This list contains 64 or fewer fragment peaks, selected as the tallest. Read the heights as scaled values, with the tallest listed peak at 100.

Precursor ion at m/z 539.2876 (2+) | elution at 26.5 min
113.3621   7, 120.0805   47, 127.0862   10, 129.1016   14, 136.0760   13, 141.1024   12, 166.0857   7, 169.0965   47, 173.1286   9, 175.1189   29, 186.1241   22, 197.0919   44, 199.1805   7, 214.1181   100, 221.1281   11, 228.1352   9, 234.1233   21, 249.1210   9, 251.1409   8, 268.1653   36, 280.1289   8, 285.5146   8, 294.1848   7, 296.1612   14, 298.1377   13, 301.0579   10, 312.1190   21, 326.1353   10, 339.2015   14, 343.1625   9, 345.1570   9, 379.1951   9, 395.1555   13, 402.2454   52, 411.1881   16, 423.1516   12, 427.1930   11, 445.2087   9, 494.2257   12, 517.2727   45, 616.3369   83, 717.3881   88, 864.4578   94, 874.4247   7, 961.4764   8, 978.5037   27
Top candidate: VNFTVDQVR - almost certain
Modifications: none; Explained intensity: 64%; Neutral mass: 1076.561 Da
What each peak is: 175.1189: y1, 402.2454: y3, 517.2727: y4, 616.3369: y5, 717.3881: y6, 864.4578: y7, 978.5037: y8, 214.1181: b2, 961.4764: y8-NH3, 197.0919: b2-NH3, 445.2087: b4-NH3, 186.1241: a2, 221.1281: internal FT-CO, 228.1352: internal QV, 249.1210: internal FT, 343.1625: internal VDQ, 120.0805: imm. F

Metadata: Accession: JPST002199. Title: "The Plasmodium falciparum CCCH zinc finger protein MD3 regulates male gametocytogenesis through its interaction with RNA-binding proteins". Sample conditions: organism: Plasmodium falciparum. Proteolytic enzyme: trypsin. Peptide fragmentation: HCD.